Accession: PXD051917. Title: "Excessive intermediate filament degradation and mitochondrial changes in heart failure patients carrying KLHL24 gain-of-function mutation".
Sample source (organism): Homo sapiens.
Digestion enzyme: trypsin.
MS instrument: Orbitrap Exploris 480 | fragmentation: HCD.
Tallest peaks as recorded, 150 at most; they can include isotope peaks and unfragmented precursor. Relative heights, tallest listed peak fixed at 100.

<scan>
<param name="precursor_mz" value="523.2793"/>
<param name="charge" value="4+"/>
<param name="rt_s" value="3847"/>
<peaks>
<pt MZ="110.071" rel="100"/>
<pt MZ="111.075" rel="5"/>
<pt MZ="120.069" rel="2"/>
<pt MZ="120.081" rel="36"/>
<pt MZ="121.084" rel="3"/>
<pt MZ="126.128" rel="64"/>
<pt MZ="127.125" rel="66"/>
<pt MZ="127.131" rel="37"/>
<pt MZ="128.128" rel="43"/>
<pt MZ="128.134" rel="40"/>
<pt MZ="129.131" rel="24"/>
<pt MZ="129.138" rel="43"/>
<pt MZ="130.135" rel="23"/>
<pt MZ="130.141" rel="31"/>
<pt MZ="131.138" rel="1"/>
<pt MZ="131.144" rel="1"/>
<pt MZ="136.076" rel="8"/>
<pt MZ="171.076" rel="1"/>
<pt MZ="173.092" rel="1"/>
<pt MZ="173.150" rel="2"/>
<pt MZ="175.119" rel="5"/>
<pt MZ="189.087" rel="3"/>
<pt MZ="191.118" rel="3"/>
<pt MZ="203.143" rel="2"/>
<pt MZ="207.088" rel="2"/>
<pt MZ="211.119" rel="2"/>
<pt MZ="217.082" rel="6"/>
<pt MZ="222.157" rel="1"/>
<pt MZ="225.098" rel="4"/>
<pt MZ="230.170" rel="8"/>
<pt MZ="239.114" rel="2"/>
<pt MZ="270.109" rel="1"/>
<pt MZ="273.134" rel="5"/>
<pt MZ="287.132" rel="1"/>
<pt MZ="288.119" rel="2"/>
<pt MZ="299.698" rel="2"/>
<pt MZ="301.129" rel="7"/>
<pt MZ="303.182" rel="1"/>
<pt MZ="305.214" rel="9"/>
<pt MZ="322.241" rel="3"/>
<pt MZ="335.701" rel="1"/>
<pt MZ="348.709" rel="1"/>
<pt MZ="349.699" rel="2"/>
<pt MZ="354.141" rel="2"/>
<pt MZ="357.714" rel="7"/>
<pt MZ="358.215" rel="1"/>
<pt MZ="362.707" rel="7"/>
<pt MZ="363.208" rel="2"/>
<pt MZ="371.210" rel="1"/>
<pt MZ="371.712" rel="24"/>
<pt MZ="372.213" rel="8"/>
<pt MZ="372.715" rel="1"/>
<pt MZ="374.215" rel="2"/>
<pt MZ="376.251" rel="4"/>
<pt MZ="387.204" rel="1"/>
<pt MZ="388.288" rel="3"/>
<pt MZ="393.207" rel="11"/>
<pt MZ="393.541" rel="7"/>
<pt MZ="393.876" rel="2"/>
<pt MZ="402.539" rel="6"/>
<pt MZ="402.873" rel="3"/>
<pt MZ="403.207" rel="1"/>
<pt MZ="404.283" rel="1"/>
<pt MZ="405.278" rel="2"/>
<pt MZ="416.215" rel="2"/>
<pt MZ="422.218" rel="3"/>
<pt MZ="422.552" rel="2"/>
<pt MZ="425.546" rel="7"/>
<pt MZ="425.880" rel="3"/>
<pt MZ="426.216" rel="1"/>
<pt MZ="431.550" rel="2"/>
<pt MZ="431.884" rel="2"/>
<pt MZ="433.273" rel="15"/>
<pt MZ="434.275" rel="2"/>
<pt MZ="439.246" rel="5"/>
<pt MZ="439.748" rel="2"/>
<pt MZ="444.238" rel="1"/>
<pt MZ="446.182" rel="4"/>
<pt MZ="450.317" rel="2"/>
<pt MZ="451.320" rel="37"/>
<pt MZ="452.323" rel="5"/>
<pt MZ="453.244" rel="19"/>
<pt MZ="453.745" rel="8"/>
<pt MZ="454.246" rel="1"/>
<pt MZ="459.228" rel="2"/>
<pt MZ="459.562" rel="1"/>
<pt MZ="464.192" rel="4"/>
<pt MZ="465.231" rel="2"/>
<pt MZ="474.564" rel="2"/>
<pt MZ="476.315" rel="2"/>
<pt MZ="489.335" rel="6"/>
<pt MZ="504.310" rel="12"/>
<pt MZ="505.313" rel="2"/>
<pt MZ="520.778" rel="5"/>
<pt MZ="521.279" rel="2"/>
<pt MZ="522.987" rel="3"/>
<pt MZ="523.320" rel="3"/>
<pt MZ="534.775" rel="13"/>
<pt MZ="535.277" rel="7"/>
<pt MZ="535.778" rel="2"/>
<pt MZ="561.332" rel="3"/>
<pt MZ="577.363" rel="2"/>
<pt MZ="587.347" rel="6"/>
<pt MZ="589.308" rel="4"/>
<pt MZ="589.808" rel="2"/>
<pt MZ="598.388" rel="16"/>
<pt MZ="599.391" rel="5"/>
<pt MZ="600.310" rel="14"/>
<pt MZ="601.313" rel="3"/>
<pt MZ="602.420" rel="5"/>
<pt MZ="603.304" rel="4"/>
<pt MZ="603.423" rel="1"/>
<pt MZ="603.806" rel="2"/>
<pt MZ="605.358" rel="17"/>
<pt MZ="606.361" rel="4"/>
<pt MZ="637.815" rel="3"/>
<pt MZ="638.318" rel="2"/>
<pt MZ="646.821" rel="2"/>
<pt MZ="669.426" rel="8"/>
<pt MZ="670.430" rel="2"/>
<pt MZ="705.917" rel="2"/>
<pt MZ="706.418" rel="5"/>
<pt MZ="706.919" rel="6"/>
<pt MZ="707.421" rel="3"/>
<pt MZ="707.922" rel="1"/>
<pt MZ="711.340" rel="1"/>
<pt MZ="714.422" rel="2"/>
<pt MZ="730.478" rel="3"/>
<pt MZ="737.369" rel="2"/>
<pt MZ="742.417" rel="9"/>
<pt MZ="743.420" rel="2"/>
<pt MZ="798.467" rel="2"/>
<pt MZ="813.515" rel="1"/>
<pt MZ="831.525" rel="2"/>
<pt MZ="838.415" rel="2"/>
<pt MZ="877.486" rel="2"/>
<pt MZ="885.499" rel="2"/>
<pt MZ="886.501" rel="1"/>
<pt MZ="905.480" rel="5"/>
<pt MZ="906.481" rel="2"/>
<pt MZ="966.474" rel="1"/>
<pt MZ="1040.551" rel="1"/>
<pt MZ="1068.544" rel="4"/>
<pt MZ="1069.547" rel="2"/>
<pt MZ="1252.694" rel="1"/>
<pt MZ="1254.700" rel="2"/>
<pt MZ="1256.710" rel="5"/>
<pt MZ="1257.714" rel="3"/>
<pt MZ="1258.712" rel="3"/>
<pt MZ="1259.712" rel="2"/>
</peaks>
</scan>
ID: [TMTpro]-QATHYYHSEAFK[TMTpro]
Conf.: 99%
Modifications: a TMTpro tag on the N-terminus and a TMTpro tag on K12; Calculated monoisotopic mass: 2089.0878 Da; Precursor error: +0.1 ppm; Explained intensity: 81%; Cleavages seen: 11 of 11; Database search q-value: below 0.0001; From protein: A-kinase anchor protein SPHKAP (SPHKAP, Q2M3C7); Position in protein: 318-329; Species: Homo sapiens; Neutral mass: 2089.088 Da; Stretches of unproven order: none
Labelled peaks:
immonium H: 110.071
immonium H isotope: 111.075
immonium F: 120.081
immonium F isotope: 121.084
tag reporter: 126.128
tag reporter: 127.125
tag reporter: 127.131
tag reporter: 128.128
tag reporter: 128.134
tag reporter: 129.131
tag reporter: 129.138
tag reporter: 130.135
tag reporter: 130.141
tag reporter: 131.138
tag reporter: 131.144
immonium Y: 136.076
int. AT: 173.092
int. SE-CO: 189.087
int. HS-H2O: 207.088
int. TH-CO: 211.119
int. SE: 217.082
int. HS: 225.098
int. TH: 239.114
int. SEA-H2O: 270.109
int. HY-CO: 273.134
int. SEA: 288.119
y2++: 299.698
int. HY: 301.129
cleaved tag: 305.214
int. HSE: 354.141
b4-H2O++: 362.707
b4-H2O++ isotope: 363.208
b4++: 371.712
b4++ isotope: 372.213
b4++ 2nd isotope: 372.715
b7+++: 402.539
b7+++ isotope: 402.873
b7+++ 2nd isotope: 403.207
a1: 405.278
b8+++: 431.550
b8+++ isotope: 431.884
b1: 433.273
b1 isotope: 434.275
b5-H2O++: 444.238
y1: 451.320
y1 isotope: 452.323
b5++: 453.244
b5++ isotope: 453.745
b5++ 2nd isotope: 454.246
int. HYY: 464.192
b9+++: 474.564
a2: 476.315
b2: 504.310
b2 isotope: 505.313
b6++: 534.775
b6++ isotope: 535.277
b6++ 2nd isotope: 535.778
a3: 577.363
b3-H2O: 587.347
y2: 598.388
y2 isotope: 599.391
b7++: 603.304
b7++ isotope: 603.806
b3: 605.358
b3 isotope: 606.361
b8-H2O++: 637.815
b8-H2O++ isotope: 638.318
b8++: 646.821
y3: 669.426
y3 isotope: 670.430
b9++: 711.340
a4: 714.422
b4: 742.417
b4 isotope: 743.420
y4: 798.467
a5: 877.486
y5: 885.499
y5 isotope: 886.501
b5: 905.480
b5 isotope: 906.481
a6: 1040.551
b6: 1068.544
b6 isotope: 1069.547